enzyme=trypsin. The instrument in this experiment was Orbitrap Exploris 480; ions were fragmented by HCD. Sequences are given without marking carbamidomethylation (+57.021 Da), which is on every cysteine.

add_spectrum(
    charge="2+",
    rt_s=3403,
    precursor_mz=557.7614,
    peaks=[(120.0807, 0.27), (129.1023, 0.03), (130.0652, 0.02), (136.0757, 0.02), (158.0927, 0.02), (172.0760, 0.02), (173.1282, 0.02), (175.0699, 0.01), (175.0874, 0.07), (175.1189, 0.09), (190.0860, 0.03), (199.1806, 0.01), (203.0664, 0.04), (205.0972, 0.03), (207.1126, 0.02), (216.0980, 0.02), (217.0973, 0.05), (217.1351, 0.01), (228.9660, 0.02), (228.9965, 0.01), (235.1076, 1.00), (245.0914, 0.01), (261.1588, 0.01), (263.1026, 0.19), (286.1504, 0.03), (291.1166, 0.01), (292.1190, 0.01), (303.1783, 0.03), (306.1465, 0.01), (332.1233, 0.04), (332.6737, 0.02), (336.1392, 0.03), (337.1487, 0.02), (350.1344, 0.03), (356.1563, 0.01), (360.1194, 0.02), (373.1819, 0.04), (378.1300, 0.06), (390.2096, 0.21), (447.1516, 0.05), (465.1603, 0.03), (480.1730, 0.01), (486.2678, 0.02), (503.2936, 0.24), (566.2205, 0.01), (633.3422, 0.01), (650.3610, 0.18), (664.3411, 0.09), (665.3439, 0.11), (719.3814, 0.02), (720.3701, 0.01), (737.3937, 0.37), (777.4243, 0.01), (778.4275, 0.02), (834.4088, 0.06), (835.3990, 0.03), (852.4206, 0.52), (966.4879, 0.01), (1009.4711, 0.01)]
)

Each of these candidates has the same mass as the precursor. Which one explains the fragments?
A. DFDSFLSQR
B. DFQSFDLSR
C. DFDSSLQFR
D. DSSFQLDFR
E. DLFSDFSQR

DFDSFLSQR, labeled A. Matched fragment ions of the b and y series: 10 for A, 3 for B, 7 for C, 2 for D and 3 for E.

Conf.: 0.99
Ion assignments: F immonium (120.08) | y1-NH3 (158.09) | DS-CO internal (175.07) | y1 (175.12) | DS internal (203.07) | SQ internal (216.10) | a2 (235.11) | b2-H2O (245.09) | FL internal (261.16) | b2 (263.10) | y2-NH3 (286.15) | y2 (303.18) | a3 (350.13) | b3-H2O (360.12) | y3-NH3 (373.18) | b3 (378.13) | y3 (390.21) | b4-H2O (447.15) | b4 (465.16) | y4-NH3 (486.27) | y4 (503.29) | y5 (650.36) | y6-H2O (719.38) | y6-NH3 (720.37) | y6 (737.39) | y7-H2O (834.41) | y7-NH3 (835.40) | y7 (852.42)